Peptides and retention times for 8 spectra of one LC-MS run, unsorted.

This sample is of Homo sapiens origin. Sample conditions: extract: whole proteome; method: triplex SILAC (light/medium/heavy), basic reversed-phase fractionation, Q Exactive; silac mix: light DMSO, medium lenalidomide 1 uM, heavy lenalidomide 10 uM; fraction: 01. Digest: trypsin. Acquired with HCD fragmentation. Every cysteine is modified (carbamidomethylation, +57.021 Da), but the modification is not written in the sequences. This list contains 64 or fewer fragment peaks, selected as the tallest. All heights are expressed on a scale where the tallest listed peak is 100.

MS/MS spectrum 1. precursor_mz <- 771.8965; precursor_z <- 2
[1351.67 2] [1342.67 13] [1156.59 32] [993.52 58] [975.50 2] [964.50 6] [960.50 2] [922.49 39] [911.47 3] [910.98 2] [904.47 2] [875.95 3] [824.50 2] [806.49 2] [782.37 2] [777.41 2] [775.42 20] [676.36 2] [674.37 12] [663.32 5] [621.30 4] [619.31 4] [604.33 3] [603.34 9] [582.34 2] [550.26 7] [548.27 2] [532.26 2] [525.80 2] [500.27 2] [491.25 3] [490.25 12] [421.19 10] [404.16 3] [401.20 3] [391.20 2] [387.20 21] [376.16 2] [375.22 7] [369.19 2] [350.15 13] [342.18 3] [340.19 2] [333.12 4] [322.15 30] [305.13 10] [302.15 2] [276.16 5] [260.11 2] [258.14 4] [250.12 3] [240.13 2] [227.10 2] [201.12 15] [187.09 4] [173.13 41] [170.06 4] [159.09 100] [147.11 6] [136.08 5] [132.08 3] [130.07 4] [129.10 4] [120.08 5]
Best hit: SIWYAFTALDVEK [0.99]
Ions assigned: 147.11 y1; 276.16 y2; 375.22 y3; 490.25 y4; 674.37 y6; 775.42 y7; 922.49 y8; 993.52 y9; 1156.59 y10; 1342.67 y11; 201.12 b2; 387.20 b3; 550.26 b4; 621.30 b5; 129.10 y1-H2O; 258.14 y2-H2O; 904.47 y8-H2O; 663.32 y11-NH3(2+); 369.19 b3-H2O; 532.26 b4-H2O; 173.13 a2; 322.15 int. WY-CO; 350.15 int. WY; 391.20 int. AFTA; 401.20 int. TALD; 421.19 int. WYA; 120.08 Imm-F; 136.08 Imm-Y; 159.09 Imm-W
Retention time: 88.4 min

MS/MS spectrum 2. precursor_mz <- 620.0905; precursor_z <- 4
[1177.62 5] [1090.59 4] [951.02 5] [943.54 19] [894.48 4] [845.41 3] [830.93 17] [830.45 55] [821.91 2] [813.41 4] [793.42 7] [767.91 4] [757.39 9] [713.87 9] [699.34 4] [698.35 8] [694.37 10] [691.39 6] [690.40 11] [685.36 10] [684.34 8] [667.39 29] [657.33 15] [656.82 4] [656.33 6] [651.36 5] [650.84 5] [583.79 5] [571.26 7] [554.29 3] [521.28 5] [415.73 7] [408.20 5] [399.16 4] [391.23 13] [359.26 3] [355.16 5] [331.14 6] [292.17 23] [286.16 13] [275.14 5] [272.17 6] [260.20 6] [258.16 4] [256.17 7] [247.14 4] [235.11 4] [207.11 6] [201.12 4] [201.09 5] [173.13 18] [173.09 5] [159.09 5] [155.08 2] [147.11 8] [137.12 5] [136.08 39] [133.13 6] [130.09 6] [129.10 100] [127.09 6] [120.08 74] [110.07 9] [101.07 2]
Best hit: YKVWIKPGAEQSFLYGNHVLK [0.99]
Ions assigned: 147.11 y1; 260.20 y2; 359.26 y3; 667.39 y6; 830.45 y7; 415.73 y7(2+); 943.54 y8; 1090.59 y9; 894.48 y16(2+); 951.02 y17(2+); 292.17 b2; 391.23 b3; 690.40 b5; 694.37 b12(2+); 767.91 b13(2+); 129.10 y1-H2O; 130.09 y1-NH3; 821.91 y15-NH3(2+); 275.14 b2-NH3; 127.09 int. PG-CO; 155.08 int. PG; 173.09 int. AE-CO; 201.09 int. AE; 207.11 int. SF-CO; 235.11 int. SF; 258.16 int. VW-CO; 286.16 int. VW; 355.16 int. PGAE; 408.20 int. GNHV; 101.07 Imm-Q; 110.07 Imm-H; 120.08 Imm-F; 136.08 Imm-Y; 159.09 Imm-W
Retention time: 60.3 min

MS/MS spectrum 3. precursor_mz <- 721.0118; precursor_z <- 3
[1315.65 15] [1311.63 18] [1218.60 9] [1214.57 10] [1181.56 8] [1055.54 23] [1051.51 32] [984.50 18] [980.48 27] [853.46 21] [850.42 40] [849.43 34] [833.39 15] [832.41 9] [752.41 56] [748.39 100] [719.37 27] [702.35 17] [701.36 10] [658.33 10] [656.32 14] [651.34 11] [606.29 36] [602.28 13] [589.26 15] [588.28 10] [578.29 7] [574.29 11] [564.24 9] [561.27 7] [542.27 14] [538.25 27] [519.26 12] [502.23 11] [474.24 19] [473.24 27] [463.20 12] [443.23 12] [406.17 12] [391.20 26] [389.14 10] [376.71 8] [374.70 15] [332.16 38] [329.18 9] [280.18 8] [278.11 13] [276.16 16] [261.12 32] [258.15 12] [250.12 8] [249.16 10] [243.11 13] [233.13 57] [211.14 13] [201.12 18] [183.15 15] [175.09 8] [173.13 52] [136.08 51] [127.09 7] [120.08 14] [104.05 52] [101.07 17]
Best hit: SLQNYIMPYAMTPIFDEK [0.90]
Ions assigned: 276.16 y2; 538.25 y4; 651.34 y5; 748.39 y6; 374.70 y6(2+); 849.43 y7; 980.48 y8; 1051.51 y9; 1214.57 y10; 1311.63 y11; 656.32 y11(2+); 201.12 b2; 329.18 b3; 443.23 b4; 606.29 b5; 719.37 b6; 850.42 b7; 1181.56 b10; 258.15 y2-H2O; 588.28 b5-H2O; 589.26 b5-NH3; 701.36 b6-H2O; 702.35 b6-NH3; 832.41 b7-H2O; 833.39 b7-NH3; 173.13 a2; 578.29 a5; 183.15 int. PI-CO; 211.14 int. PI; 233.13 int. PY-CO; 243.11 int. QN; 250.12 int. NY-CO; 261.12 int. PY; 278.11 int. NY; 332.16 int. PYA; 391.20 int. NYI; 406.17 int. QNY; 463.20 int. MPYA; 473.24 int. PIFD; 519.26 int. LQNY; 564.24 int. PYAMT; 602.28 int. PIFDE; 101.07 Imm-Q; 104.05 Imm-M; 120.08 Imm-F; 136.08 Imm-Y
Retention time: 93.5 min

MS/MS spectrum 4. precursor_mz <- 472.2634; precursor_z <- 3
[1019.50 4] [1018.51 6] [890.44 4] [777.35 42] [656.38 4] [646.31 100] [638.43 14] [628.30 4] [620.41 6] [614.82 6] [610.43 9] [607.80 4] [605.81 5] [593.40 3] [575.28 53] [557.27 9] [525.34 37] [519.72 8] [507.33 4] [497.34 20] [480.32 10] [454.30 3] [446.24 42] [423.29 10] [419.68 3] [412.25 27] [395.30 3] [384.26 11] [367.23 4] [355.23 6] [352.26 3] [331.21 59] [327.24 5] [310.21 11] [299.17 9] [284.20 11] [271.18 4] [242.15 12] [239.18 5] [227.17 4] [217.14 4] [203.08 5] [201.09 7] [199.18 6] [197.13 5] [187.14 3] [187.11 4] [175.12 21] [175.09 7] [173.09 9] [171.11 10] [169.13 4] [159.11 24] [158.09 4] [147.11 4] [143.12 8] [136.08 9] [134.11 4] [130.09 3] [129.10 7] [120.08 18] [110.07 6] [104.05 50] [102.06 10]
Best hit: LGLLGALMAEDGVR [0.99]
Ions assigned: 175.12 y1; 331.21 y3; 446.24 y4; 575.28 y5; 646.31 y6; 777.35 y7; 890.44 y8; 1018.51 y10; 171.11 b2; 284.20 b3; 454.30 b5; 525.34 b6; 638.43 b7; 158.09 y1-NH3; 557.27 y5-H2O; 628.30 y6-H2O; 507.33 b6-H2O; 620.41 b7-H2O; 143.12 a2; 497.34 a6; 610.43 a7; 173.09 int. AE-CO; 175.09 int. MA-CO; 199.18 int. LL-CO; 201.09 int. AE; 203.08 int. MA; 227.17 int. LL; 242.15 int. LGA; 355.23 int. LLGA; 102.06 Imm-E; 104.05 Imm-M
Retention time: 87.4 min

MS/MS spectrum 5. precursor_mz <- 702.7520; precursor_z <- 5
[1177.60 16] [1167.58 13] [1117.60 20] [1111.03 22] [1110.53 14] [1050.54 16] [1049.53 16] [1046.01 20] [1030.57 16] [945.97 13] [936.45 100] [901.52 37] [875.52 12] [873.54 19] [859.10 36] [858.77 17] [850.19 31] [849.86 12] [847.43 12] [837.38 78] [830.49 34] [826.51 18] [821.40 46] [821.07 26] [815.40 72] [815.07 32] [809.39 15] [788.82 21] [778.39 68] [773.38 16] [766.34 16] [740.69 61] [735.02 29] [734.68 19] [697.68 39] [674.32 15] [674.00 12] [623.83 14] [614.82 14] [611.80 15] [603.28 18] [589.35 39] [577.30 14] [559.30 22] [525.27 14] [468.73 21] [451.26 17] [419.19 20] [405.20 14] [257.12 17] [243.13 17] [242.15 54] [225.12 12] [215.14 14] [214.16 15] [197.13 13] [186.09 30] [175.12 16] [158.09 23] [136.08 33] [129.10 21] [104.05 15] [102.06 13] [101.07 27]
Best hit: MEKDVYAVLQLEAEEKEMQQSEAQINTAKR [0.99]
Ions assigned: 175.12 y1; 589.35 y5; 830.49 y7; 901.52 y8; 451.26 y8(2+); 1030.57 y9; 1117.60 y10; 559.30 y10(2+); 945.97 y16(2+); 674.00 y17(3+); 1046.01 y18(2+); 697.68 y18(3+); 1110.53 y19(2+); 740.69 y19(3+); 778.39 y20(3+); 821.07 y21(3+); 858.77 y22(3+); 603.28 b5; 766.34 b6; 837.38 b7; 419.19 b7(2+); 936.45 b8; 468.73 b8(2+); 1049.53 b9; 525.27 b9(2+); 1177.60 b10; 158.09 y1-NH3; 614.82 y11-NH3(2+); 809.39 a7; 214.16 int. LQ-CO; 215.14 int. LE-CO; 225.12 int. LE-H2O; 242.15 int. LQ; 243.13 int. LE; 257.12 int. QQ; 101.07 Imm-Q; 102.06 Imm-E; 104.05 Imm-M; 136.08 Imm-Y; 821.40 y21(3+) 13C; 859.10 y22(3+) 13C; 1050.54 b9 13C; 1111.03 y19(2+) 13C
Retention time: 68.0 min

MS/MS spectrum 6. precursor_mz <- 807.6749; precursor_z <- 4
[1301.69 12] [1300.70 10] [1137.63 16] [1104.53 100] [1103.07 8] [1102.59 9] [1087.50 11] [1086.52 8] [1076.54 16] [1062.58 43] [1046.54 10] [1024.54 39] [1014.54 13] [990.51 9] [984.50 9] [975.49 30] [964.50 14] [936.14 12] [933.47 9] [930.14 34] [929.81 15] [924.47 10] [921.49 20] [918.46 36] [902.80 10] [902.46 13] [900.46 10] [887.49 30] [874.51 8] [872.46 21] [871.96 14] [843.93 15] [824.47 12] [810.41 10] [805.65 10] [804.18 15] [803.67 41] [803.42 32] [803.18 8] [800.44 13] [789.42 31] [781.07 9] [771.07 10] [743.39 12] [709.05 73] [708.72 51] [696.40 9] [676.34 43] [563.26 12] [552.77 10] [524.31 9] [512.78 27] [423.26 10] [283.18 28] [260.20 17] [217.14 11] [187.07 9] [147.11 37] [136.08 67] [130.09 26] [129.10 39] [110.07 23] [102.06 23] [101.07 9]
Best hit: QRDYILEGEPGKVSNLQYLHSYLTYIK [0.99]
Ions assigned: 147.11 y1; 260.20 y2; 423.26 y3; 524.31 y4; 887.49 y7; 1024.54 y8; 512.78 y8(2+); 1137.63 y9; 1300.70 y10; 871.96 y14(2+); 921.49 y15(2+); 1062.58 y18(2+); 708.72 y18(3+); 563.26 b4; 676.34 b5; 789.42 b6; 918.46 b7; 975.49 b8; 1104.53 b9; 552.77 b9(2+); 743.39 b13(2+); 843.93 b15(2+); 900.46 b16(2+); 964.50 b17(2+); 781.07 b20(3+); 129.10 y1-H2O; 130.09 y1-NH3; 1086.52 b9-H2O; 1087.50 b9-NH3; 101.07 a1; 1076.54 a9; 803.18 precursor-H2O(4+); 803.42 precursor-NH3(4+); 187.07 int. EG; 283.18 int. PGK; 102.06 Imm-E; 110.07 Imm-H; 136.08 Imm-Y; 709.05 y18(3+) 13C; 803.67 precursor-NH3(4+) 13C; 872.46 y14(2+) 13C; 1301.69 y10 13C
Retention time: 74.8 min

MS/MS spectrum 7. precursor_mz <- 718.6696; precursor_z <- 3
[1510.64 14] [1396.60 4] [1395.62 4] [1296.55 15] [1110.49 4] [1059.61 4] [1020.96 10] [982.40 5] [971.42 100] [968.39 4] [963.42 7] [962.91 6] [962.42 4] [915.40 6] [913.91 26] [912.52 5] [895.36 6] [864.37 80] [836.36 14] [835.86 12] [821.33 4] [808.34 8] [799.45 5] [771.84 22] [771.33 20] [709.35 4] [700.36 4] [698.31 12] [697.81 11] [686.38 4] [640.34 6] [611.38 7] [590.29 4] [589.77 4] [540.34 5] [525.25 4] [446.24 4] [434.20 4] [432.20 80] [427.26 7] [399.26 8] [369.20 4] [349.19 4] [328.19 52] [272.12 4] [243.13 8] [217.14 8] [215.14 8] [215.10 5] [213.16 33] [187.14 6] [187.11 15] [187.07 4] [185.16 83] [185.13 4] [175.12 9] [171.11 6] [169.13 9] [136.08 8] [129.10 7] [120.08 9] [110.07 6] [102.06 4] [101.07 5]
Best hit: LVDVGEFSEEAQFRDPCR [0.99]
Ions assigned: 175.12 y1; 432.20 y3; 525.25 y8(2+); 589.77 y9(2+); 697.81 y11(2+); 835.86 y13(2+); 864.37 y14(2+); 913.91 y15(2+); 971.42 y16(2+); 1020.96 y17(2+); 213.16 b2; 328.19 b3; 427.26 b4; 962.42 y16-H2O(2+); 962.91 y16-NH3(2+); 185.16 a2; 399.26 a4; 187.07 int. GE; 187.11 int. VD-CO; 215.10 int. VD; 272.12 int. DVG; 101.07 Imm-Q; 102.06 Imm-E; 120.08 Imm-F; 698.31 y11(2+) 13C; 836.36 y13(2+) 13C; 963.42 y16-NH3(2+) 13C
Retention time: 61.9 min

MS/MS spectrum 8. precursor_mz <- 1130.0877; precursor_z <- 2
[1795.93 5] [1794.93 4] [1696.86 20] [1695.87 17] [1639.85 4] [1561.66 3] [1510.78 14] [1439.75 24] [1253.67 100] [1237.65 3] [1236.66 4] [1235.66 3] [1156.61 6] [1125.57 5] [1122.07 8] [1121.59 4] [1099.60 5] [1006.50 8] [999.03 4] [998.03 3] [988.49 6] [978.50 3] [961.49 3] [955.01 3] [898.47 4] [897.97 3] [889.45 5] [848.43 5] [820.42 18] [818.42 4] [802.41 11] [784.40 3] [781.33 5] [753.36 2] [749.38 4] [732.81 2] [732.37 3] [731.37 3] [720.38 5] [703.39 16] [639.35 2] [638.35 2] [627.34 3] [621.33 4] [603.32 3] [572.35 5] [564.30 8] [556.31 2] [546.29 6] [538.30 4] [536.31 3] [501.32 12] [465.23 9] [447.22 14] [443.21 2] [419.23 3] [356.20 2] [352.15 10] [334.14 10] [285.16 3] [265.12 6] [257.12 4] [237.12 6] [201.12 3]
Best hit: TYSLVGQAWPGPLADMAPTRK [0.99]
Ions assigned: 501.32 y4; 572.35 y5; 703.39 y6; 818.42 y7; 889.45 y8; 1099.60 y10; 1156.61 y11; 1253.67 y12; 627.34 y12(2+); 1439.75 y13; 720.38 y13(2+); 1510.78 y14; 1695.87 y16; 848.43 y16(2+); 1794.93 y17; 897.97 y17(2+); 998.03 y19(2+); 265.12 b2; 352.15 b3; 465.23 b4; 564.30 b5; 749.38 b7; 820.42 b8; 1006.50 b9; 1235.66 y12-H2O; 334.14 b3-H2O; 447.22 b4-H2O; 546.29 b5-H2O; 603.32 b6-H2O; 731.37 b7-H2O; 802.41 b8-H2O; 988.49 b9-H2O; 237.12 a2; 536.31 a5; 978.50 a9; 201.12 int. SL; 257.12 int. GQA; 285.16 int. VGQ; 443.21 int. GQAW; 1236.66 y12-H2O 13C; 1696.86 y16 13C; 1795.93 y17 13C
Retention time: 77.7 min